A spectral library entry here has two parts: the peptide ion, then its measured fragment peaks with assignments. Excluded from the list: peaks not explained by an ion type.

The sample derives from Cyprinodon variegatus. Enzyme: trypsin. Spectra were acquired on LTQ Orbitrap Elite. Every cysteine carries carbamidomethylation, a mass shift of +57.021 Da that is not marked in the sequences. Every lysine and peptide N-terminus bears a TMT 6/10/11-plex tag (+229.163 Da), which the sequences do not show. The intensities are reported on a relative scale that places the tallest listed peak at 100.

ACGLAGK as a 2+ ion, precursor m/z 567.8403
133.04|3% immonium C(cam)
230.17|100% tag ion
273.21|17% a1
301.21|22% b1
376.28|15% y1
433.24|10% a2
433.30|20% y2
461.24|13% b2
490.27|4% a3
504.33|26% y3
518.26|22% b3
603.35|31% a4
617.42|6% y4
631.34|25% b4
674.39|4% a5
674.44|10% y5
702.38|17% b5
759.40|7% b6
834.47|15% y6
1134.67|66% p
Match probability: 99%

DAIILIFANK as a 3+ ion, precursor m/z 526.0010
120.08|38% immonium F
230.17|33% tag ion
345.20|6% b1
376.28|20% y1
388.24|6% a2
416.23|43% b2
490.32|30% y2
501.32|15% a3
529.32|97% b3
561.35|42% y3
614.40|11% a4
642.40|100% b4
708.42|15% y4
755.49|36% b5
Match probability: 99%